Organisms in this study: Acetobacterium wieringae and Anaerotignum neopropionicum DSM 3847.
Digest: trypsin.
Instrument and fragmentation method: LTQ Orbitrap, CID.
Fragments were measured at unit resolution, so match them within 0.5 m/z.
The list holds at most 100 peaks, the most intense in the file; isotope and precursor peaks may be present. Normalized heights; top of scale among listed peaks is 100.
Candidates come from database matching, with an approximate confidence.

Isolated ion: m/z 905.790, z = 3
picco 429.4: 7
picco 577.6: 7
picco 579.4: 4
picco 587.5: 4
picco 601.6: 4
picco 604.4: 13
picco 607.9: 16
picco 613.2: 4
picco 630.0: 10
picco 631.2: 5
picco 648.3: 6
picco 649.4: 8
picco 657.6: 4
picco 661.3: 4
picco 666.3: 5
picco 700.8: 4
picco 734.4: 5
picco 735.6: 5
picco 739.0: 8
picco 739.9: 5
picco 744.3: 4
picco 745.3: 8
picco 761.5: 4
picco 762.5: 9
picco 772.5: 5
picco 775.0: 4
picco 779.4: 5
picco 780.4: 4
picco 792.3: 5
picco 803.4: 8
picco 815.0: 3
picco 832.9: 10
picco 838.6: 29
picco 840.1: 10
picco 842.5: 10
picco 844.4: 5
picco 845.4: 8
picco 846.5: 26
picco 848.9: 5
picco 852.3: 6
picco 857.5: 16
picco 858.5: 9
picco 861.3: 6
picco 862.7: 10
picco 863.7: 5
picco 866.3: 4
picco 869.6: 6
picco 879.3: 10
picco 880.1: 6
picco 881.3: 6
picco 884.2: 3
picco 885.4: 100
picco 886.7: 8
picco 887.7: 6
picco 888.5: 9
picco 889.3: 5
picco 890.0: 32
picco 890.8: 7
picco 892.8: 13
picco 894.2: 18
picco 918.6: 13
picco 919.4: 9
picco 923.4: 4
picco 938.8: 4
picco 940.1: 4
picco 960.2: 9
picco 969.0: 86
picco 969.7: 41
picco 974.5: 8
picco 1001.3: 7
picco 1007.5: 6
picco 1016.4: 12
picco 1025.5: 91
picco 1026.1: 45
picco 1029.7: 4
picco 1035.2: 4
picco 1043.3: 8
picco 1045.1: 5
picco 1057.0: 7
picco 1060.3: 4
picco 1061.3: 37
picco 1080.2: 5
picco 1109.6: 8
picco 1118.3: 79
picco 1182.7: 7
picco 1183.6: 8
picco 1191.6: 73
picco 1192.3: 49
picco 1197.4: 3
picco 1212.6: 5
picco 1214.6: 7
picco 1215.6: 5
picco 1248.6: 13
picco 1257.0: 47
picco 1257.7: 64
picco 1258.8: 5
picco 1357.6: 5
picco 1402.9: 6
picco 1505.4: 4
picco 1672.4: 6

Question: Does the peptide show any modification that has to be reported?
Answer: No reportable modification.

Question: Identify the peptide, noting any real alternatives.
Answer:
1. TTMFNALTGSSQYVGNWPGVTVEKK, 99%

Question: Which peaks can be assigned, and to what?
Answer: 604.4: y5; 857.5: y8; 1214.6: y11; 607.9: y11 2+; 657.6: y12 2+; 739.0: y13 2+; 846.5: y15 2+; 890.0: y16 2+; 918.6: y17 2+; 969.0: y18 2+; 1025.5: y19 2+; 1061.3: y20 2+; 1118.3: y21 2+; 1191.6: y22 2+; 1257.0: y23 2+; 838.6: y23 3+; 666.3: b6; 779.4: b7; 960.2: y18-H2O 2+; 858.5: y8 M+1; 1215.6: y11 M+1

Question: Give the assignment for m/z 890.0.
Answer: It is y16 2+ at m/z 890.0: the last 16 residues (SSQYVGNWPGVTVEKK), charge 2+.